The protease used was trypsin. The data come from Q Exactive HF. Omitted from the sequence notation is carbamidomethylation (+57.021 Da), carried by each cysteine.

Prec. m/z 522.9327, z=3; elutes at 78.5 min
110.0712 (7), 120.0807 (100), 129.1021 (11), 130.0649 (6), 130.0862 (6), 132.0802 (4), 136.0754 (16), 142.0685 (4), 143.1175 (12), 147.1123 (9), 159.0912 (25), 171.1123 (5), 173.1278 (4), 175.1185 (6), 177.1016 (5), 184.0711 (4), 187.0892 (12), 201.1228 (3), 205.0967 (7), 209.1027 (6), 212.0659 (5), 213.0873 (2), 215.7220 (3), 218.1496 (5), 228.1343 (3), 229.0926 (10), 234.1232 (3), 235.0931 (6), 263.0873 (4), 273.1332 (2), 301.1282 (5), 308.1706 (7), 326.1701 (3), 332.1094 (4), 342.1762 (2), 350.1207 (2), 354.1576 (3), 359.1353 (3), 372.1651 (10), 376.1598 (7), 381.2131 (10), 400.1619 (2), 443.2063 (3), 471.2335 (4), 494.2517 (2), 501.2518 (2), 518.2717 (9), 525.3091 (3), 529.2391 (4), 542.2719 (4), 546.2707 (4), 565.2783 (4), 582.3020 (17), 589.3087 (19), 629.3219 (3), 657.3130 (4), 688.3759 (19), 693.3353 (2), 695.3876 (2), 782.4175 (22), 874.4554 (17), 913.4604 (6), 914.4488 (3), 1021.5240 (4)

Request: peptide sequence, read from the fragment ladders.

Precursor (3+) at m/z 522.9327: neutral mass 1565.776 Da.

y ions, from the C-terminus, starting at water plus a proton (19.018):
y1 147.1123: +128.0945 = K
y2 218.1496: +71.0373 = A
y3 381.2131: +163.0635 = Y
y4 518.2717: +137.0586 = H
y5 589.3087: +71.0370 = A
y6 688.3759: +99.0672 = V
y7 874.4554: +186.0795 = W
y8 1021.5240: +147.0686 = F
MH+ - last y ion: 545.26 = residues left unassigned

b series | from N-terminus | start H+ (1.007):
b2 205.0967: +204.0894 = a gap that may be F + G (this step gives no order)
b? 546.2707: +341.1740 = residues left unassigned
b? 693.3353: +147.0646 = F

What the steps support is <204.0894><341.1740>FWVAHYAK; they leave the rest open.

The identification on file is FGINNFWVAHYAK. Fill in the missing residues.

204.0894 = FG (calculated 204.090)
341.1740 = INN (calculated 341.170)
The peptide's calculated mass is 1565.778 Da.

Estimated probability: 0.99
Peak assignments: 147.1123 -> y1+ +K | 218.1496 -> y2+ +A | 381.2131 -> y3+ +Y | 518.2717 -> y4+ +H | 589.3087 -> y5+ +A | 688.3759 -> y6+ +V | 874.4554 -> y7+ +W | 1021.5240 -> y8+ +F | 205.0967 -> b2+ +FG | 546.2707 -> b5+ +INN | 693.3353 -> b6+ +F | 129.1021 -> y1-H2O+ | 130.0862 -> y1-NH3+ | 201.1228 -> y2-NH3+ | 187.0892 -> b2-H2O+ | 529.2391 -> b5-NH3+ | 177.1016 -> a2+ | 143.1175 -> int GI-CO | 171.1123 -> int GI | 209.1027 -> int AH | 228.1343 -> int IN | 229.0926 -> int NN | 273.1332 -> int HY-CO | 301.1282 -> int HY | 308.1706 -> int VAH | 342.1762 -> int INN | 372.1651 -> int AHY | 376.1598 -> int NNF | 443.2063 -> int AHYA | 471.2335 -> int VAHY | 494.2517 -> int WVAH | 110.0712 -> immonium H | 120.0807 -> immonium F | 136.0754 -> immonium Y | 159.0912 -> immonium W